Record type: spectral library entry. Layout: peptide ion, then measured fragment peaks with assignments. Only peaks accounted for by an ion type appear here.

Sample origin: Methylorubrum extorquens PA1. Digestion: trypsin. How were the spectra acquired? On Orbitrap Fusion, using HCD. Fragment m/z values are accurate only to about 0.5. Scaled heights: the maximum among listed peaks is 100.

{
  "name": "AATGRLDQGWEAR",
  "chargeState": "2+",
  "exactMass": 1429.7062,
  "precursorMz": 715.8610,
  "peaks": [[175.08, 18, "y1"], [244.29, 15, "b3"], [246.29, 58, "y2"], [570.35, 13, "b6"], [600.30, 14, "y5-H2O"], [680.50, 26, "y12++"], [685.58, 75, "b7"], [707.22, 100, "precursor-H2O++"], [746.43, 48, "y6"], [813.64, 13, "b8"], [870.64, 13, "b9"], [974.67, 20, "y8"], [1185.62, 36, "b11"], [1186.67, 23, "b11 iso1"], [1256.78, 15, "b12"]]
}
Reliability: very strong, 99%